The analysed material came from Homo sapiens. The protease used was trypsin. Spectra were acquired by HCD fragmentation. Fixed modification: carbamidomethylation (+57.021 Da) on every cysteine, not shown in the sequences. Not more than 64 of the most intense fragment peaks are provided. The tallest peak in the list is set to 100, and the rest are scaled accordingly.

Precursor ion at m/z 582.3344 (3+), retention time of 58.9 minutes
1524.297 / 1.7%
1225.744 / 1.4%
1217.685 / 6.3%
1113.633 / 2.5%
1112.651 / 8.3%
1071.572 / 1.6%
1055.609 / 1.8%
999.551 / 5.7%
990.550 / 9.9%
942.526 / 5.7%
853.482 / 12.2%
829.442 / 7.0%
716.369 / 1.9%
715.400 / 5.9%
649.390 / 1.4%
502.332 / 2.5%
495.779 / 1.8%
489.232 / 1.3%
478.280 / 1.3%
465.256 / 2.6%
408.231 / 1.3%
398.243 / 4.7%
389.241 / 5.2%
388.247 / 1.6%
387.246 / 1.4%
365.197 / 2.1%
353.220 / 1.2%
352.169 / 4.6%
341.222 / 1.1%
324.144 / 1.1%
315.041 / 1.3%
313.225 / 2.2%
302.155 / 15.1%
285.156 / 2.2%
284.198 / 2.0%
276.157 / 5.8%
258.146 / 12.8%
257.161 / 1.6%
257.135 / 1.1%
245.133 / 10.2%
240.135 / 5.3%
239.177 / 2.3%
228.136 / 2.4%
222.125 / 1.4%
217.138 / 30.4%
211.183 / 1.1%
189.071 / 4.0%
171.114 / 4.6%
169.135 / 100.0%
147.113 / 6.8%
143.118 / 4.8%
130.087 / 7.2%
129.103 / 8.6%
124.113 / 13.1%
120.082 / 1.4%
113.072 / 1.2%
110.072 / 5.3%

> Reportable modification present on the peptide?
No.

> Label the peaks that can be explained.
* 147.113 = y1 +K
* 276.157 = y2 +E
* 389.241 = y3 +I
* 502.332 = y4 +L
* 649.390 = y5 +F
* 853.482 = y7 +GF
* 990.550 = y8 +H
* 495.779 = y8^2
* 1217.685 = y11 +GGI
* 245.133 = b2 +LM
* 302.155 = b3 +G
* 129.103 = y1-H2O
* 130.087 = y1-NH3
* 258.146 = y2-H2O
* 217.138 = a2
* 228.136 = internal-IGG
* 284.198 = internal-GLI
* 341.222 = internal-GLIG
* 352.169 = internal-GFF
* 365.197 = internal-GGIH
* 408.231 = internal-FFL
* 465.256 = internal-GFFL
* 110.072 = imm(H)
* 120.082 = imm(F)

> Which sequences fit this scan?
LMGLIGGIHGFFLIEK
Estimated confidence: 99%
Not ruled out: none close

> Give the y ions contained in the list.
y1, y2, y3, y4, y5, y7, y8 and y11.

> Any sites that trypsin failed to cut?
Missed sites: 0.

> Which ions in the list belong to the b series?
b2 and b3.

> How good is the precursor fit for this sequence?
The m/z should be 582.3321 in theory, so the error is +3.9 ppm.